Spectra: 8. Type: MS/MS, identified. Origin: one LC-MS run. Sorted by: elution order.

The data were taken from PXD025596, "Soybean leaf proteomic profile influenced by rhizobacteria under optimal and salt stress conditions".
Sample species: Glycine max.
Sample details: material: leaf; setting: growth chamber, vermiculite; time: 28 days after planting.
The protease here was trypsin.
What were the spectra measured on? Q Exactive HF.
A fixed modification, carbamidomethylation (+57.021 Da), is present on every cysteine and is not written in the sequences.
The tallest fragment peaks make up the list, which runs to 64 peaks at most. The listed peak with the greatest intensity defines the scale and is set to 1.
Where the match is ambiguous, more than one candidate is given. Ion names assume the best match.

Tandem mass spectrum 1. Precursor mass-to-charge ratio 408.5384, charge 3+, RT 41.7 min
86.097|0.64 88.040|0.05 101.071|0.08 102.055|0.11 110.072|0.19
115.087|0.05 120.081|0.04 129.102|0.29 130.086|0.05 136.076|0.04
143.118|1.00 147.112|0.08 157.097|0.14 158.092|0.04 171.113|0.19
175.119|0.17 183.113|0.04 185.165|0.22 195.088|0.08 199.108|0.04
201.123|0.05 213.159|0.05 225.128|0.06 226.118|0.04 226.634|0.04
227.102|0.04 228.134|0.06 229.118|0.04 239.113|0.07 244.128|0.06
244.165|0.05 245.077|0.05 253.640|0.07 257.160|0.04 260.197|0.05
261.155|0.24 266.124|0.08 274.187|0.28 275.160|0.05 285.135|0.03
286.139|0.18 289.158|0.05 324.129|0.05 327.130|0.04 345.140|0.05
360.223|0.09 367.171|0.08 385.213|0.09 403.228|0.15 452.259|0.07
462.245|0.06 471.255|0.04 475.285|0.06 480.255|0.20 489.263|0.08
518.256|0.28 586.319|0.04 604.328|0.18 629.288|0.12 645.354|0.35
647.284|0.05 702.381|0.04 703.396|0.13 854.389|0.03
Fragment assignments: {"y1 +R": 175.119, "y2 +V": 274.187, "y3 +E": 403.228, "y4 +D": 518.256, "b5": 480.255, "b6(2+) +P": 289.158, "y1-17": 158.092, "y2-17": 257.160, "y5-18": 629.288, "b5-18": 462.245, "a5": 452.259, "internal GAP": 226.118, "internal HGA": 266.124, "internal THGA": 367.171, "imm. L/I": 86.097, "imm. D": 88.040, "imm. E": 102.055, "imm. H": 110.072}
Top candidate: LTHGAPEDEVR [99%]
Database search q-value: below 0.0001 | Order not shown by the fragments: L1-A5

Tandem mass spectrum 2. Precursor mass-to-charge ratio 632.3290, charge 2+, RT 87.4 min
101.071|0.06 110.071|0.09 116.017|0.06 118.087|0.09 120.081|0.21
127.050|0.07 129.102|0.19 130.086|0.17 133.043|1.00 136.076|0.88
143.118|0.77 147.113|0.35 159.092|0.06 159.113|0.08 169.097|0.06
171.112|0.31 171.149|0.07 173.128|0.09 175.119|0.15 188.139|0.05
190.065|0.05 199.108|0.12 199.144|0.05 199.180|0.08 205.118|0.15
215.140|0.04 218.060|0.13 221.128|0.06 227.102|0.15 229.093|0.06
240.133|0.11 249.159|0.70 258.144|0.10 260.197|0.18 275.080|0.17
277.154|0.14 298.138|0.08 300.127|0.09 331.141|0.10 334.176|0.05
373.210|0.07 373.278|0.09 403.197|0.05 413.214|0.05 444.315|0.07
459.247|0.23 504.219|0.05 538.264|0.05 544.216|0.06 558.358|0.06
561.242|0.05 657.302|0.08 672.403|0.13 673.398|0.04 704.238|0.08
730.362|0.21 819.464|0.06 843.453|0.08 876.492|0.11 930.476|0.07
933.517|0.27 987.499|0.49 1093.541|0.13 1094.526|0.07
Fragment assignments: {"y1 +K": 147.113, "y2 +I": 260.197, "y3 +I": 373.278, "y4 +A": 444.315, "y5 +N": 558.358, "y6 +N": 672.403, "y7 +F": 819.464, "y8 +G": 876.492, "y9 +G": 933.517, "y10 +C": 1093.541, "b2 +GL": 171.112, "b3 +C": 331.141, "y1-18": 129.102, "y1-17": 130.086, "a2": 143.118, "internal CGG": 275.080, "internal NNA": 300.127, "internal NNAI": 413.214, "imm. F": 120.081, "imm. C(cam)": 133.043}
Top candidate: GLCGGFNNAIIK [99%]
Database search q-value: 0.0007 | Order not shown by the fragments: G1-L2
Probable second peptide in the scan: YIGSLVGDFHR (2+), giving y1 175.119, b2 277.154, b3 334.176, y3 459.247, y6 730.362, y8 930.476, y9 987.499

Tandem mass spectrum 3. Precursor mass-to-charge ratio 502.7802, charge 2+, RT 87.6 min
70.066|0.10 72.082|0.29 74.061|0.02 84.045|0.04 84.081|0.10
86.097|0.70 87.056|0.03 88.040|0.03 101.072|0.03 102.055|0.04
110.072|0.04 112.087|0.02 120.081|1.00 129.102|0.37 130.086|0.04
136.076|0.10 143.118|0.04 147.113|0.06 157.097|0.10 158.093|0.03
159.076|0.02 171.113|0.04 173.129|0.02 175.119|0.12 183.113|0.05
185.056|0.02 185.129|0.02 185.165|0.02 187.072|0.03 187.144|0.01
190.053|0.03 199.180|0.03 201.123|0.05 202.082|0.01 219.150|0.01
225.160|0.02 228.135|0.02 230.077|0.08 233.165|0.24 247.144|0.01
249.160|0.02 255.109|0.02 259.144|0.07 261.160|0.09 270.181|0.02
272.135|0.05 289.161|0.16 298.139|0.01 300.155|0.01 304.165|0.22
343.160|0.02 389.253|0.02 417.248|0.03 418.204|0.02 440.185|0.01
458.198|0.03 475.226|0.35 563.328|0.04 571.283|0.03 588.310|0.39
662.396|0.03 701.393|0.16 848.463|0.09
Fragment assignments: {"y1 +R": 175.119, "y2 +N": 289.161, "y3 +E": 418.204, "y4 +G": 475.226, "y5 +L": 588.310, "y6 +L": 701.393, "y7 +F": 848.463, "b2 +GV": 157.097, "b3 +F": 304.165, "b4 +L": 417.248, "y1-17": 158.093, "y2-17": 272.135, "y4-17": 458.198, "y5-17": 571.283, "a2": 129.102, "a4": 389.253, "internal LG-28": 143.118, "internal GE-28": 159.076, "internal LG": 171.113, "internal GE": 187.072, "internal VF-28": 219.150, "internal FL-28": 233.165, "internal VF": 247.144, "internal FL": 261.160, "internal LGE": 300.155, "imm. V": 72.082, "imm. E-18": 84.045, "imm. L/I": 86.097, "imm. N": 87.056, "imm. E": 102.055, "imm. R-17": 112.087, "imm. F": 120.081}
Top candidate: GVFLLGENR [99%]
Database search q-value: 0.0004 | Order not shown by the fragments: G1-V2

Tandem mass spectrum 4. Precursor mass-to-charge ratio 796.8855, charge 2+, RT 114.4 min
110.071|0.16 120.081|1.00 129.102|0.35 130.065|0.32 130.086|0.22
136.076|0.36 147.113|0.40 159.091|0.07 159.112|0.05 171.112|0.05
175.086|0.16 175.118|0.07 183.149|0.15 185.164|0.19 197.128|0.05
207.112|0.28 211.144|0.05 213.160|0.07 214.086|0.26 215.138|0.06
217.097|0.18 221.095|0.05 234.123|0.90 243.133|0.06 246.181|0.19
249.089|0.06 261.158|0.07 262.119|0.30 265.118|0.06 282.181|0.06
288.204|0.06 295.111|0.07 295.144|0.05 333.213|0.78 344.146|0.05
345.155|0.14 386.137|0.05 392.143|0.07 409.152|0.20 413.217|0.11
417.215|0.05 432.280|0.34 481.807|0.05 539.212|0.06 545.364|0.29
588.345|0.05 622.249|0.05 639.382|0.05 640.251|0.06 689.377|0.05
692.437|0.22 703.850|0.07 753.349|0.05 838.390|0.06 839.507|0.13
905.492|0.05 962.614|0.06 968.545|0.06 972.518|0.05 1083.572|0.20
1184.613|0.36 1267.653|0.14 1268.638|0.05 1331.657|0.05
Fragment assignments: {"y1 +K": 147.113, "y2 +V": 246.181, "y3 +S": 333.213, "y4 +V": 432.280, "y5 +L": 545.364, "y6 +F": 692.437, "y7 +F": 839.507, "y8 +E": 968.545, "y9 +D": 1083.572, "y10 +T": 1184.613, "y11 +M[Oxidation]": 1331.657, "b2 +NF": 262.119, "b3 +M[Oxidation]": 409.152, "y1-18": 129.102, "y1-17": 130.086, "y11-64": 1267.653, "b3-64": 345.155, "a2": 234.123, "internal LV-28": 185.164, "internal LV": 213.160, "internal M[Oxidation]T-28": 221.095, "internal M[Oxidation]T": 249.089, "internal FL": 261.158, "internal FM[Oxidation]": 295.111, "internal FF": 295.144, "internal DEF": 392.143, "internal DEFF": 539.212, "imm. F": 120.081}
Top candidate: NFM[Oxidation]TDEFFLVSVK [99%]
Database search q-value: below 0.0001 | Order not shown by the fragments: N1-F2

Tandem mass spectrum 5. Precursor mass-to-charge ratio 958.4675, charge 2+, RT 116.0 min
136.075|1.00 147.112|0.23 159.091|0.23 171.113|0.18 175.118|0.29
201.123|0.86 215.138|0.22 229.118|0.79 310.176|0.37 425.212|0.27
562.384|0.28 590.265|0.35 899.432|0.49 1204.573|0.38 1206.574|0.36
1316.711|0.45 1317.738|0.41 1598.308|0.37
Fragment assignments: {"y1 +K": 147.112, "y2 +Y": 310.176, "y7": 899.432, "y10 +GFT": 1204.573, "b2 +DL": 229.118, "a2": 201.123, "internal IG": 171.113, "internal PVMFD": 590.265, "imm. Y": 136.075}
Top candidate: DLIGNAQGFTPVMFDYK [90%]
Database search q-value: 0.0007 | Source protein: Phosphoserine aminotransferase (LOC100779355, I1LI96) | Order not shown by the fragments: D1-L2, I3-Q7, G8-T10, P11-D15

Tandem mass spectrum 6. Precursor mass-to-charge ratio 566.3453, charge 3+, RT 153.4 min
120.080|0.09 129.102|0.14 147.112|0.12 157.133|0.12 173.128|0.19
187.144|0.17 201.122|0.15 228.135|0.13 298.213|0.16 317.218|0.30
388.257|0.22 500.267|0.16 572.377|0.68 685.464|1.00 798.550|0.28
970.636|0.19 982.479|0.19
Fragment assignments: {"y1 +K": 147.112, "y3 +GL": 317.218, "y4 +A": 388.257, "y6 +AL": 572.377, "y7 +L": 685.464, "y8 +L": 798.550, "y10 +AT": 970.636, "b2 +LS": 201.122, "b5 +EGI": 500.267, "y1-18": 129.102, "a2": 173.128, "internal VQ": 228.135, "internal LLA": 298.213}
Top candidate: LSEGIVQATLLALAGLK [99%]
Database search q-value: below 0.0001 | Order not shown by the fragments: L1-S2, E3-I5, V6-Q7, A8-T9, A12-L13, G15-L16

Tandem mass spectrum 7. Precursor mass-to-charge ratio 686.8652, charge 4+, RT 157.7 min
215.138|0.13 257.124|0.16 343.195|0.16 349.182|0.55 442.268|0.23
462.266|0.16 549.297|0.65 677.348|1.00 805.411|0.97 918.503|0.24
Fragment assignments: {"y3 +SSR": 349.182, "y4 +L": 462.266, "y5 +S": 549.297, "y6 +Q": 677.348, "y7 +Q": 805.411, "y8 +I": 918.503, "b4": 343.195, "b5 +V": 442.268, "internal TL": 215.138, "internal QQ": 257.124}
Top candidate: TAIGVLGDLADTLGSNAGSLIQQSLSSR [90%]
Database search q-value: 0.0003 | Source protein: Importin N-terminal domain-containing protein (LOC100785130, I1KAV1) | Order not shown by the fragments: T1-G4, L6-L20, S26-R28

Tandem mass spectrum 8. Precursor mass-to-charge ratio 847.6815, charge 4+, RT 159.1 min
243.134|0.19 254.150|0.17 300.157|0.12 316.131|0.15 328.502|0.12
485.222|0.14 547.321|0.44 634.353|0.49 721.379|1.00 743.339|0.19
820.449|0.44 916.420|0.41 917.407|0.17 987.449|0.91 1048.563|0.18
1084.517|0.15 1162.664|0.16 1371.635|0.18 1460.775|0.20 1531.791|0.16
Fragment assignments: {"y5": 547.321, "y6 +S": 634.353, "y7 +S": 721.379, "y8 +V": 820.449, "y10 +DL": 1048.563, "y14": 1460.775, "b4(2+)": 243.134, "b9": 916.420, "b10 +A": 987.449, "b14": 1371.635, "b10-18(2+)": 485.222, "internal IAD": 300.157, "internal PAM[Oxidation]": 316.131}
Top candidate: HVTFSTADGALEAAPAM[Oxidation]GIADAILDLVSSGTTLR [90%]
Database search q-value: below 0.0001 | Order not shown by the fragments: H1-F4, S5-G9, L11-A14, P15-A20, D21-L24, D25-L26, G30-R34